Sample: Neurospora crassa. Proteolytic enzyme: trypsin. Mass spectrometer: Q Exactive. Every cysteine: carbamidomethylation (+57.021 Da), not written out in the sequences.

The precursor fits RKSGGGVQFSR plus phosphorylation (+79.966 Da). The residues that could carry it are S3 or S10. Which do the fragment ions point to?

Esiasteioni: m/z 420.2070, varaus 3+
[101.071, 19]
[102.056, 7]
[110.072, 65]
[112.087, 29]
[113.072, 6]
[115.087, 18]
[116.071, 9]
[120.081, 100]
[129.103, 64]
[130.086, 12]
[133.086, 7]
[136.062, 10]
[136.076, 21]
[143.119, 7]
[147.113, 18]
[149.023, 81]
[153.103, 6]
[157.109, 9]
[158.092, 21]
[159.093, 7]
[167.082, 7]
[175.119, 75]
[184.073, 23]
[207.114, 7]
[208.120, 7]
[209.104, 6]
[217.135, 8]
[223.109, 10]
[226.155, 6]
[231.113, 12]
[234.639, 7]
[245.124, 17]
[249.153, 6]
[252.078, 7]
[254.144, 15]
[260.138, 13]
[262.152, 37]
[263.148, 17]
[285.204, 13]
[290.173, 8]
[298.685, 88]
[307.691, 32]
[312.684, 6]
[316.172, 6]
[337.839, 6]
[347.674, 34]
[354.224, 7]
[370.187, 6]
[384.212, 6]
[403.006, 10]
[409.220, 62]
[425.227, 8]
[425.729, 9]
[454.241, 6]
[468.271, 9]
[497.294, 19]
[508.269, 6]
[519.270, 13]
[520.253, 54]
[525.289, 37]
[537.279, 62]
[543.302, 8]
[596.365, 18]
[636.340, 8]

A fit to y2 at 262.152, y3 at 409.220 and y4 at 537.279 is obtained with S3 and not with S10. S3 is the site: RKS[+79.9663]GGGVQFSR.

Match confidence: 99%
Explained peaks: 101.07 (immonium Q) | 112.09 (immonium R-17) | 120.08 (immonium F) | 157.11 (y1-18) | 158.09 (y1-17) | 175.12 (y1) | 234.64 (b5-98(2+)) | 245.12 (y2-17) | 260.14 (y4-18(2+)) | 262.15 (y2) | 263.15 (b6-98(2+)) | 285.20 (b2) | 312.68 (b7-98(2+)) | 354.22 (b3-98) | 409.22 (y3) | 468.27 (b5-98) | 519.27 (y4-18) | 520.25 (y4-17) | 525.29 (b6-98) | 537.28 (y4)